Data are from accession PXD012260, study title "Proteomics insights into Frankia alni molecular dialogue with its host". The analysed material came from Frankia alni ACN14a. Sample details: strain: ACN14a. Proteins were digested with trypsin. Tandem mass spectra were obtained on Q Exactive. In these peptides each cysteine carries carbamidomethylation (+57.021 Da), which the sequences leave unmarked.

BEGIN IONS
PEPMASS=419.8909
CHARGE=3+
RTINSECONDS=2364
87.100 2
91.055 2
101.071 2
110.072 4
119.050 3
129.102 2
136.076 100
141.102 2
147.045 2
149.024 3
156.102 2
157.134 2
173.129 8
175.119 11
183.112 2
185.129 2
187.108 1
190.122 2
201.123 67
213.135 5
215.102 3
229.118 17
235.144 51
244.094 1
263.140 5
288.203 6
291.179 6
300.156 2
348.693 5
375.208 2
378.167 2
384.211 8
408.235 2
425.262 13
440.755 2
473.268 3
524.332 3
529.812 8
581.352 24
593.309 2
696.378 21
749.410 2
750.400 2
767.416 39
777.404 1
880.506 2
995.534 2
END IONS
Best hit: YVDIADGVHLR (secure)
Modifications: none
Calculated mass: 1256.6513 Da
Explained intensity: 90%
Bond coverage: 9 of 10
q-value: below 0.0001
Protein match: Protein-L-isoaspartate O-methyltransferase (FRAAL2702, Q0RMA4)
Protein positions: 236-246
Order taken from the database: Y1-V2
What each peak is: 110.072 imm(H), 136.076 imm(Y), 157.134 internal-IA-CO, 175.119 y1, 185.129 internal-IA, 187.108 internal-VD-CO, 201.123 internal-DI-CO, 213.135 y3++, 215.102 internal-VD, 229.118 internal-DI, 235.144 a2, 244.094 internal-ADG, 263.140 b2, 288.203 y2, 291.179 y5++, 300.156 internal-DIA, 348.693 y6++, 375.208 y7-H2O++, 378.167 b3, 384.211 y7++, 408.235 y3-NH3, 425.262 y3, 440.755 y8++, 524.332 y4, 581.352 y5, 696.378 y6, 749.410 y7-H2O, 767.416 y7, 880.506 y8, 995.534 y9